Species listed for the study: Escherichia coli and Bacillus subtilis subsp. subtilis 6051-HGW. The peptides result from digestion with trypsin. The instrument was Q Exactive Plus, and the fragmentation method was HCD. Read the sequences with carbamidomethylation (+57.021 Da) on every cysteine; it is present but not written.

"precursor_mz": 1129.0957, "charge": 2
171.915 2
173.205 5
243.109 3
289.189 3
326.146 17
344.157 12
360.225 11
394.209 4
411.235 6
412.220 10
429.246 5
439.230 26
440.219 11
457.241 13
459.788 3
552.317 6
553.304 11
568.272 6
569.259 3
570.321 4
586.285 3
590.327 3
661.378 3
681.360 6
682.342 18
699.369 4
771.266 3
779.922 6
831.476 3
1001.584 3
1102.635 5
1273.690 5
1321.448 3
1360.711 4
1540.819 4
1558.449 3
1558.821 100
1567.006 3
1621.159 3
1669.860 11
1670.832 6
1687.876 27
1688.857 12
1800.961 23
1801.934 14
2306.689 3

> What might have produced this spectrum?
AGNTIIEPTSGNTGIGLAMVAAAK (secure)

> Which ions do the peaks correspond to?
[(289.189, "y3"), (360.225, "y4"), (590.327, "y6"), (661.378, "y7"), (831.476, "y9"), (1001.584, "y11"), (1102.635, "y12"), (1273.690, "y14"), (1360.711, "y15"), (1558.821, "y17"), (779.922, "y17(2+)"), (1687.876, "y18"), (1800.961, "y19"), (243.109, "b3"), (344.157, "b4"), (457.241, "b5"), (570.321, "b6"), (699.369, "b7"), (1540.819, "y17-H2O"), (1669.860, "y18-H2O"), (1670.832, "y18-NH3"), (326.146, "b4-H2O"), (439.230, "b5-H2O"), (440.219, "b5-NH3"), (552.317, "b6-H2O"), (553.304, "b6-NH3"), (681.360, "b7-H2O"), (682.342, "b7-NH3"), (429.246, "a5")]

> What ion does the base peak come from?
The ion y17 accounts for m/z 1558.821: the last 17 residues (PTSGNTGIGLAMVAAAK), charge 1+.

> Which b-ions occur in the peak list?
b3, b4, b5, b6 and b7.

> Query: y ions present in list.
y3, y4, y6, y7, y9, y11, y12, y14, y15, y17, y18 and y19.

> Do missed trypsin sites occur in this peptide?
No, none.